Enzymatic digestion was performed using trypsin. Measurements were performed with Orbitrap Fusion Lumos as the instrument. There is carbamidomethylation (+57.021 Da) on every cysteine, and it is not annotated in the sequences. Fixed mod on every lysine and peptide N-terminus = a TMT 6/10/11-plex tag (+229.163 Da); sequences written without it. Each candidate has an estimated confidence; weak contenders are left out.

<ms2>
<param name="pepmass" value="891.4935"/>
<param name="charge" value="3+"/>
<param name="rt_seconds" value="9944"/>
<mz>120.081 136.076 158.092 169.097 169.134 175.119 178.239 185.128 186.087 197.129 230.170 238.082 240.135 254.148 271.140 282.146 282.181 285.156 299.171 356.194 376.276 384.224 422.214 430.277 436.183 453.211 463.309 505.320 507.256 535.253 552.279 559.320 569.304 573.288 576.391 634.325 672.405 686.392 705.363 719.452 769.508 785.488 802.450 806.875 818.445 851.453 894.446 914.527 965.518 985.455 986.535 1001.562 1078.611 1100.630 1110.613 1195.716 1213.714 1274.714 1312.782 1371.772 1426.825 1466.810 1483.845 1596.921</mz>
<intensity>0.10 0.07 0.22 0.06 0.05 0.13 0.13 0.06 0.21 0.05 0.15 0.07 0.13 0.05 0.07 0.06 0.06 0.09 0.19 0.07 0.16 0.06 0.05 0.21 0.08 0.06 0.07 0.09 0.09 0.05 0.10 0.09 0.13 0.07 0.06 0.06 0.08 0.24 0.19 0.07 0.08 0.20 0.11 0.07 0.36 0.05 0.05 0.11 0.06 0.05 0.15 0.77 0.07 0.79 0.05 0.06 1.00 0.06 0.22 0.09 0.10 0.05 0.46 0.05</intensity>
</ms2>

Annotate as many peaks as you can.
m/z 376.276: y1
m/z 505.320: y2
m/z 719.452: y4
m/z 965.518: y6
m/z 1078.611: y7
m/z 1274.714: y9
m/z 1371.772: y10
m/z 686.392: y10(2+)
m/z 634.325: b3
m/z 705.363: b4
m/z 818.445: b5
m/z 986.535: b7
m/z 230.170: tag ion

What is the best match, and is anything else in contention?
ICMAIPAMAIPPVIMDTLEK
Confidence in the match: firm

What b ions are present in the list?
b3, b4, b5 and b7.

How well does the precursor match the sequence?
Against the calculated m/z of 891.4936, the error is -0.2 ppm.

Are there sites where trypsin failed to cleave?
Missed sites: 0.